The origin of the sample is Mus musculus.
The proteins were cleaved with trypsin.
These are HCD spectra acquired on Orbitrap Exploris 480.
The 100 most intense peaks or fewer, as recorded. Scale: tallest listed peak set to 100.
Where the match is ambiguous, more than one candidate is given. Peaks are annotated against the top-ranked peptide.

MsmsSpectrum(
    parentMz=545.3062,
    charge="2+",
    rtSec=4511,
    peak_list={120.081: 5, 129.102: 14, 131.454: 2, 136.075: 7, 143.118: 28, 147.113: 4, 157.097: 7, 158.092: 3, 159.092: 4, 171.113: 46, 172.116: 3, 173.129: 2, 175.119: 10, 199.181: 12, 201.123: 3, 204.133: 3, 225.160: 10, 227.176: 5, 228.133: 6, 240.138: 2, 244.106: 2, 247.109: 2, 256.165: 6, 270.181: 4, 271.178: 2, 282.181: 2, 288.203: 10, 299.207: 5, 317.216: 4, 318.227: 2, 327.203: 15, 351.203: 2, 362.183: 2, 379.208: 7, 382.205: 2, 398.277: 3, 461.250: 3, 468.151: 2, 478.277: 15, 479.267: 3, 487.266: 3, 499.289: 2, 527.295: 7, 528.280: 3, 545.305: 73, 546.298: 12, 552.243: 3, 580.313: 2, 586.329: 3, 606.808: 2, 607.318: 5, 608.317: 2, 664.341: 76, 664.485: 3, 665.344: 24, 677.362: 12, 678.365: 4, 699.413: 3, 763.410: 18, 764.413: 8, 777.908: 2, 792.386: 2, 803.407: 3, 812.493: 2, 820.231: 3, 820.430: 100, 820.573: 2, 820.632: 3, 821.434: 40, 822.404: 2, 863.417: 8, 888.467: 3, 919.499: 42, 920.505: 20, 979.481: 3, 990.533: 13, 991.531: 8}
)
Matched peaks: y1 +R (175.119) | y3 +GF (379.208) | y4 +V (478.277) | y5 +E (607.318) | y6 +G (664.341) | y7 +V (763.410) | y7++ (382.205) | y8 +G (820.430) | y9 +V (919.499) | y10 +A (990.533) | b2 +VA (171.113) | b3 +V (270.181) | b4 +G (327.203) | y1-NH3 (158.092) | y3-NH3 (362.183) | y4-NH3 (461.250) | y8-NH3 (803.407) | a2 (143.118) | a4 (299.207) | parent++ (545.305) | VG-CO internal (129.102) | VG internal (157.097) | AVG internal (228.133) | VGV internal (256.165) | F immonium (120.081) | b2 iso1 (172.116) | y5 iso1 (608.317) | y6 iso1 (665.344) | y7 iso1 (764.413) | y8 iso1 (821.434) | y9 iso1 (920.505) | y10 iso1 (991.531)
Proposed sequence: VAVGVGEVGFR (very high, 99%)
Modifications: none
Precursor error: +0.0 ppm
Intensity explained: 78%
Bonds covered: 9 of 10
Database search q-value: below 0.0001
Protein match: Periaxin (Prx, O55103)
Location: 835-845
Taxon: Mus musculus
Stretches of unproven order: G9-F10